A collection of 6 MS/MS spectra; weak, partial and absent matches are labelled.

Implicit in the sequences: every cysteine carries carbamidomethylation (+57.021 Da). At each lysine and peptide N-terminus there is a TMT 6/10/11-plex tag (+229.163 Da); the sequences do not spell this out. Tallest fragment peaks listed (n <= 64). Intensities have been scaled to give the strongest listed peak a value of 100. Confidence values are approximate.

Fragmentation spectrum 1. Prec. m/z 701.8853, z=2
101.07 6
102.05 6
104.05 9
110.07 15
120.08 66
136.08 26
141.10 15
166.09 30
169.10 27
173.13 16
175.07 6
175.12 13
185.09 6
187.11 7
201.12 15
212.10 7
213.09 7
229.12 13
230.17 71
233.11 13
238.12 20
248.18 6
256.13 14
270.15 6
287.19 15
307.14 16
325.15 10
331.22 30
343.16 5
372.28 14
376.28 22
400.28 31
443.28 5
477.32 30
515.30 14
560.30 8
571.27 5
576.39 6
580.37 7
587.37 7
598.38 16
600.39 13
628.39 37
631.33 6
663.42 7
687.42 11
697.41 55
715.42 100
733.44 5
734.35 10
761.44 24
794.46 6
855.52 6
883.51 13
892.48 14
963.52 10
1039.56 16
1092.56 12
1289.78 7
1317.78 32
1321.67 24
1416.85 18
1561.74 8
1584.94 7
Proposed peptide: TPSLSPASSLDV 0.99
Fragment annotation:
101.07 6 ?
102.05 6 ?
104.05 9 ?
110.07 15 ?
120.08 66 ?
136.08 26 ?
141.10 15 ?
166.09 30 ?
169.10 27 ?
173.13 16 ?
175.07 6 ?
175.12 13 ?
185.09 6 ?
187.11 7 ?
201.12 15 ?
212.10 7 ?
213.09 7 ?
229.12 13 ?
230.17 71 cleaved tag
233.11 13 y2
238.12 20 internal SPA-H2O
248.18 6 ?
256.13 14 internal SPA
270.15 6 ?
287.19 15 ?
307.14 16 ?
325.15 10 ?
331.22 30 b1
343.16 5 internal SPAS
372.28 14 ?
376.28 22 ?
400.28 31 a2
443.28 5 ?
477.32 30 ?
515.30 14 b3
560.30 8 ?
571.27 5 internal PASSLD
576.39 6 ?
580.37 7 ?
587.37 7 ?
598.38 16 ?
600.39 13 a4
628.39 37 b4
631.33 6 ?
663.42 7 ?
687.42 11 a5
697.41 55 b5-H2O
715.42 100 b5
733.44 5 ?
734.35 10 ?
761.44 24 ?
794.46 6 b6-H2O
855.52 6 a7
883.51 13 b7
892.48 14 ?
963.52 10 ?
1039.56 16 b9-H2O
1092.56 12 ?
1289.78 7 ?
1317.78 32 ?
1321.67 24 ?
1416.85 18 ?
1561.74 8 ?
1584.94 7 ?

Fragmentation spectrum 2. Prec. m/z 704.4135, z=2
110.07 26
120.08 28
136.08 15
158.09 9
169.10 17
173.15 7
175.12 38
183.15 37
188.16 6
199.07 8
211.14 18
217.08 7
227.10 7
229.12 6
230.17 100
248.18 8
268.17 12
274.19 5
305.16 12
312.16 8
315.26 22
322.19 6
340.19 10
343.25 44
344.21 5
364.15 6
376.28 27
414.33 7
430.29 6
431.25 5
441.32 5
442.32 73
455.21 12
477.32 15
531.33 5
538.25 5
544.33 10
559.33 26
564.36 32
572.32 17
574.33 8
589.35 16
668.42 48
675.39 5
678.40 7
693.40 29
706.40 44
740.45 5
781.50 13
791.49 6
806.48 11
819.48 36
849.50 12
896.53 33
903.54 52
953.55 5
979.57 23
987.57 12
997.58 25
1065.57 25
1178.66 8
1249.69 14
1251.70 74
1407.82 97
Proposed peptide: LSEFIPAVFR 0.99
Fragment annotation:
110.07 26 ?
120.08 28 immonium F
136.08 15 ?
158.09 9 y1-NH3
169.10 17 ?
173.15 7 ?
175.12 38 y1
183.15 37 ?
188.16 6 ?
199.07 8 ?
211.14 18 ?
217.08 7 ?
227.10 7 ?
229.12 6 ?
230.17 100 cleaved tag
248.18 8 ?
268.17 12 internal PAV
274.19 5 ?
305.16 12 y2-NH3
312.16 8 ?
315.26 22 a1
322.19 6 y2
340.19 10 ?
343.25 44 b1
344.21 5 ?
364.15 6 internal SEF
376.28 27 ?
414.33 7 ?
430.29 6 b2
431.25 5 ?
441.32 5 ?
442.32 73 ?
455.21 12 ?
477.32 15 ?
531.33 5 a3
538.25 5 ?
544.33 10 ?
559.33 26 b3
564.36 32 ?
572.32 17 y5-NH3
574.33 8 ?
589.35 16 y5
668.42 48 ?
675.39 5 ?
678.40 7 a4
693.40 29 ?
706.40 44 b4
740.45 5 ?
781.50 13 ?
791.49 6 a5
806.48 11 ?
819.48 36 b5
849.50 12 y7
896.53 33 ?
903.54 52 ?
953.55 5 ?
979.57 23 ?
987.57 12 b7
997.58 25 ?
1065.57 25 y9
1178.66 8 ?
1249.69 14 ?
1251.70 74 ?
1407.82 97 p

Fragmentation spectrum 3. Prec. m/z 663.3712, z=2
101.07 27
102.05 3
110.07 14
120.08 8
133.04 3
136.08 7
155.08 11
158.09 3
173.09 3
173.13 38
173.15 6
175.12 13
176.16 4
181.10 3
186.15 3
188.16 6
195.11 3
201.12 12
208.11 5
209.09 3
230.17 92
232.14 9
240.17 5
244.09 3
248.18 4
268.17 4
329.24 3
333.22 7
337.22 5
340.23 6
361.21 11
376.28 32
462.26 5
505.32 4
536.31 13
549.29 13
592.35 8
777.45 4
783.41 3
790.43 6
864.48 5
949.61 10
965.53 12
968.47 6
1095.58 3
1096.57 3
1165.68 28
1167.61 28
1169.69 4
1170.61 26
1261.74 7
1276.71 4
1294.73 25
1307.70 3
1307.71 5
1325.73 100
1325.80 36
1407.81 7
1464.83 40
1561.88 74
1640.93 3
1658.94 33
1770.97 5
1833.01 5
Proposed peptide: MTSIQCK 0.90
Fragment annotation:
101.07 27 immonium Q
102.05 3 ?
110.07 14 ?
120.08 8 ?
133.04 3 immonium C(cam)
136.08 7 ?
155.08 11 ?
158.09 3 ?
173.09 3 ?
173.13 38 ?
173.15 6 ?
175.12 13 ?
176.16 4 ?
181.10 3 ?
186.15 3 ?
188.16 6 ?
195.11 3 ?
201.12 12 ?
208.11 5 ?
209.09 3 ?
230.17 92 cleaved tag
232.14 9 ?
240.17 5 ?
244.09 3 ?
248.18 4 ?
268.17 4 ?
329.24 3 ?
333.22 7 a1
337.22 5 ?
340.23 6 ?
361.21 11 b1
376.28 32 y1
462.26 5 b2
505.32 4 ?
536.31 13 y2
549.29 13 b3
592.35 8 ?
777.45 4 y4
783.41 3 ?
790.43 6 b5
864.48 5 y5
949.61 10 ?
965.53 12 y6
968.47 6 ?
1095.58 3 ?
1096.57 3 ?
1165.68 28 ?
1167.61 28 ?
1169.69 4 ?
1170.61 26 ?
1261.74 7 ?
1276.71 4 ?
1294.73 25 ?
1307.70 3 ?
1307.71 5 ?
1325.73 100 p
1325.80 36 ?
1407.81 7 ?
1464.83 40 ?
1561.88 74 ?
1640.93 3 ?
1658.94 33 ?
1770.97 5 ?
1833.01 5 ?

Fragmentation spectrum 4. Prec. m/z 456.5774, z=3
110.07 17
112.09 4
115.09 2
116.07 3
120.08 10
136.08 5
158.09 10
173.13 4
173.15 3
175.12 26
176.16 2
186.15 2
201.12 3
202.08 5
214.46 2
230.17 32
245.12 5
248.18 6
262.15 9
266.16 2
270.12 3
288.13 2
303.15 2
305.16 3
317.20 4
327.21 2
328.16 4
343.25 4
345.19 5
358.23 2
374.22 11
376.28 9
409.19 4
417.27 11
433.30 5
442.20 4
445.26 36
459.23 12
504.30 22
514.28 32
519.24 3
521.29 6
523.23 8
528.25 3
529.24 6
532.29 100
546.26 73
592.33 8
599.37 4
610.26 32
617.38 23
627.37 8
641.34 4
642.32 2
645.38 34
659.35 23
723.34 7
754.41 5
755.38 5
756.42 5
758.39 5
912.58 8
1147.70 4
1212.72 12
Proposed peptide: SGASLLSNM[+15.9949]SR 0.99
Fragment annotation:
110.07 17 ?
112.09 4 immonium R-NH3
115.09 2 ?
116.07 3 ?
120.08 10 ?
136.08 5 ?
158.09 10 y1-NH3
173.13 4 internal SL-CO
173.15 3 ?
175.12 26 y1
176.16 2 ?
186.15 2 ?
201.12 3 internal SL
202.08 5 internal SN
214.46 2 ?
230.17 32 cleaved tag
245.12 5 y2-NH3
248.18 6 ?
262.15 9 y2
266.16 2 ?
270.12 3 ?
288.13 2 ?
303.15 2 ?
305.16 3 ?
317.20 4 b1
327.21 2 ?
328.16 4 ?
343.25 4 ?
345.19 5 y3-CH4SO
358.23 2 ?
374.22 11 b2
376.28 9 ?
409.19 4 y3
417.27 11 a3
433.30 5 ?
442.20 4 ?
445.26 36 b3
459.23 12 y4-CH4SO
504.30 22 a4
514.28 32 b4-H2O
519.24 3 ?
521.29 6 ?
523.23 8 y4
528.25 3 ?
529.24 6 ?
532.29 100 b4
546.26 73 y5-CH4SO
592.33 8 ?
599.37 4 ?
610.26 32 y5
617.38 23 a5
627.37 8 b5-H2O
641.34 4 ?
642.32 2 ?
645.38 34 b5
659.35 23 y6-CH4SO
723.34 7 y6
754.41 5 ?
755.38 5 ?
756.42 5 ?
758.39 5 ?
912.58 8 ?
1147.70 4 ?
1212.72 12 ?

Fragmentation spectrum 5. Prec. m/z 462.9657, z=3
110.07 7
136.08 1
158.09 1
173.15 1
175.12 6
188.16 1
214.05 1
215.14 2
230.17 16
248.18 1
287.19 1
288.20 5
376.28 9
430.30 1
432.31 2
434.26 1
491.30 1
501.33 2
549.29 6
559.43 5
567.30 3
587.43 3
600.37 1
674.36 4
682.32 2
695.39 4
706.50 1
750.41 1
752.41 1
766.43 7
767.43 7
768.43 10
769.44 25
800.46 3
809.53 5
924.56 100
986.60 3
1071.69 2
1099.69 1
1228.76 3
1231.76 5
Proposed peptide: KAQEALIR 0.30 or KPQSSLLR 0.20 or KAVDNILR 0.15 or KQVDGLIR 0.05
Different peptides fit this precursor.
Fragment annotation, taking the likeliest candidate:
110.07 7 ?
136.08 1 ?
158.09 1 y1-NH3
173.15 1 ?
175.12 6 y1
188.16 1 ?
214.05 1 ?
215.14 2 ?
230.17 16 cleaved tag
248.18 1 ?
287.19 1 ?
288.20 5 y2
376.28 9 ?
430.30 1 ?
432.31 2 ?
434.26 1 ?
491.30 1 ?
501.33 2 ?
549.29 6 ?
559.43 5 a1
567.30 3 ?
587.43 3 b1
600.37 1 ?
674.36 4 ?
682.32 2 ?
695.39 4 ?
706.50 1 ?
750.41 1 ?
752.41 1 ?
766.43 7 ?
767.43 7 ?
768.43 10 ?
769.44 25 ?
800.46 3 y7
809.53 5 ?
924.56 100 ?
986.60 3 b5
1071.69 2 a6
1099.69 1 b6
1228.76 3 ?
1231.76 5 ?

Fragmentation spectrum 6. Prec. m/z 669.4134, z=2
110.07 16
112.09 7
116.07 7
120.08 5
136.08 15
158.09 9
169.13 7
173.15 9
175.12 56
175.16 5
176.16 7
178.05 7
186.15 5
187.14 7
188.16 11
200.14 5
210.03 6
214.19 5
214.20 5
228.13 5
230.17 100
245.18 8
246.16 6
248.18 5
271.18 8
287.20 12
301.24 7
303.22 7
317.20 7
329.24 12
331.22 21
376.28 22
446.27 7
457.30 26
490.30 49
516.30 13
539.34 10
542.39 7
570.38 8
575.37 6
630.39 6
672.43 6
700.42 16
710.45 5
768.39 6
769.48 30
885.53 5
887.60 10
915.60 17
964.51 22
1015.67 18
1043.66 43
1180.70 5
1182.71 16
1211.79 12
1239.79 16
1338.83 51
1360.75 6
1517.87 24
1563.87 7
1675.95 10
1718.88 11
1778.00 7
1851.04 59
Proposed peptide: SQALAVYK 0.90
Fragment annotation:
110.07 16 ?
112.09 7 ?
116.07 7 ?
120.08 5 ?
136.08 15 immonium Y
158.09 9 ?
169.13 7 ?
173.15 9 ?
175.12 56 ?
175.16 5 ?
176.16 7 ?
178.05 7 ?
186.15 5 ?
187.14 7 ?
188.16 11 ?
200.14 5 ?
210.03 6 ?
214.19 5 ?
214.20 5 ?
228.13 5 ?
230.17 100 cleaved tag
245.18 8 ?
246.16 6 ?
248.18 5 ?
271.18 8 ?
287.20 12 ?
301.24 7 ?
303.22 7 ?
317.20 7 b1
329.24 12 ?
331.22 21 ?
376.28 22 y1
446.27 7 ?
457.30 26 ?
490.30 49 ?
516.30 13 b3
539.34 10 y2
542.39 7 ?
570.38 8 ?
575.37 6 ?
630.39 6 ?
672.43 6 a5
700.42 16 b5
710.45 5 ?
768.39 6 ?
769.48 30 ?
885.53 5 ?
887.60 10 ?
915.60 17 ?
964.51 22 ?
1015.67 18 ?
1043.66 43 ?
1180.70 5 ?
1182.71 16 ?
1211.79 12 ?
1239.79 16 ?
1338.83 51 ?
1360.75 6 ?
1517.87 24 ?
1563.87 7 ?
1675.95 10 ?
1718.88 11 ?
1778.00 7 ?
1851.04 59 ?

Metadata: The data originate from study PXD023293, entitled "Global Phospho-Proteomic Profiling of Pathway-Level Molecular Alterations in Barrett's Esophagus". Source species: Homo sapiens. The protein sample was treated with trypsin for digestion. The instrument used was Q Exactive HF-X. Fragment m/z values are singly charged equivalents where a charge could be assigned, and as recorded otherwise.